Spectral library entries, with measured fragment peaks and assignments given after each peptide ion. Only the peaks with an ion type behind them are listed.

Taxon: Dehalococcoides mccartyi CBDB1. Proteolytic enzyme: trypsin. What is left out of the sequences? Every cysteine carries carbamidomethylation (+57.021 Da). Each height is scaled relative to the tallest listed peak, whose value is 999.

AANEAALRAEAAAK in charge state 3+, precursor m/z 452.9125
129.102 <89> y(1)-H2O
130.086 <143> y(1)-NH3
186.087 <40> internal-AN
216.098 <52> internal-NE-CO
218.150 <130> y(2)
226.082 <40> internal-NE-H2O
244.093 <75> internal-NE
257.125 <46> b(3)
289.187 <45> y(3)
315.130 <47> internal-ANE
360.224 <72> y(4)
415.249 <84> y(8) 2+
450.767 <204> y(9) 2+
486.286 <389> y(10) 2+
541.802 <61> y(11)-H2O 2+
550.807 <311> y(11) 2+
599.316 <189> y(12)-NH3 2+
607.829 <999> y(12) 2+
634.834 <145> y(13)-NH3 2+
643.347 <299> y(13) 2+
900.526 <41> y(9)
971.566 <48> y(10)
997.508 <109> b(10)
1068.544 <145> b(11)
Confidence in the match: near certain

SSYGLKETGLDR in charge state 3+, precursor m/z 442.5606
136.076 <999> immonium Y
147.077 <451> a(2)
175.072 <421> b(2)
175.119 <450> y(1)
409.722 <457> y(7) 2+
460.252 <382> y(4)
466.265 <148> y(8) 2+
494.775 <865> y(9) 2+
561.300 <552> y(5)
567.302 <138> y(10)-H2O 2+
576.307 <971> y(10) 2+
619.825 <239> y(11) 2+
690.342 <851> y(6)
818.439 <362> y(7)
Confidence in the match: near certain

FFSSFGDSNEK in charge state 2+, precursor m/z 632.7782
120.081 <383> immonium F
129.102 <45> y(1)-H2O
147.112 <48> y(1)
267.149 <760> a(2)
295.144 <228> b(2)
477.230 <76> y(4)
649.279 <259> y(6)
796.349 <158> y(7)
883.381 <239> y(8)
952.401 <88> y(9)-H2O
970.413 <999> y(9)
1117.483 <109> y(10)
Confidence in the match: near certain